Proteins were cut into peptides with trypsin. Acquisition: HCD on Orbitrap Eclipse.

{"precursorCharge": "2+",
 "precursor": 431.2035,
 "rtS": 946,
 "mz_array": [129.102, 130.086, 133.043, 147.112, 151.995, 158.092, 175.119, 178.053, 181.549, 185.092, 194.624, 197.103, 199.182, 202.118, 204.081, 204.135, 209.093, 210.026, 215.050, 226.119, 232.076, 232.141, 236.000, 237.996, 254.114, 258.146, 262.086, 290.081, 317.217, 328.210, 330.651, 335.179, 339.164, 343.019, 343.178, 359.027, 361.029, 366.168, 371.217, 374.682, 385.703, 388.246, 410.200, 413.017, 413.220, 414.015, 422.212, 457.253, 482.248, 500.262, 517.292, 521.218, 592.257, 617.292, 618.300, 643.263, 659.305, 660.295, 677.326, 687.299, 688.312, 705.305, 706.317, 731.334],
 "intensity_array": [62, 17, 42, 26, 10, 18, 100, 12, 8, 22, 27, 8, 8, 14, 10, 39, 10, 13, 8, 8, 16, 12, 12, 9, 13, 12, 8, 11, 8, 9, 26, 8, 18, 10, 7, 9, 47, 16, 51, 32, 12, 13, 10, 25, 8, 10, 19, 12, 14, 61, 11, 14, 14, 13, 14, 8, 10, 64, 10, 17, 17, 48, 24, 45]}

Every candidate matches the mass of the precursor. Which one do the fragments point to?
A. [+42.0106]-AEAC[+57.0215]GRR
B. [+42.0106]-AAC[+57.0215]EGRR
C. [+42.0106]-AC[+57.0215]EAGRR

B fits best.

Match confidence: very strong, 99%
Peak labels: 175.12 [y1], 660.30 [y5-NH3], 500.26 [y4-NH3], 371.22 [y3-NH3], 731.33 [y6-NH3], 133.04 [C(cam) immonium], 374.68 [y6++], 330.65 [y5-NH3++], 185.09 [b2], 339.16 [y5++], 158.09 [y1-NH3], 687.30 [b6], 366.17 [y6-NH3++], 388.25 [y3], 517.29 [y4], 677.33 [y5], 659.31 [y5-H2O], 343.18 [int(EGR)]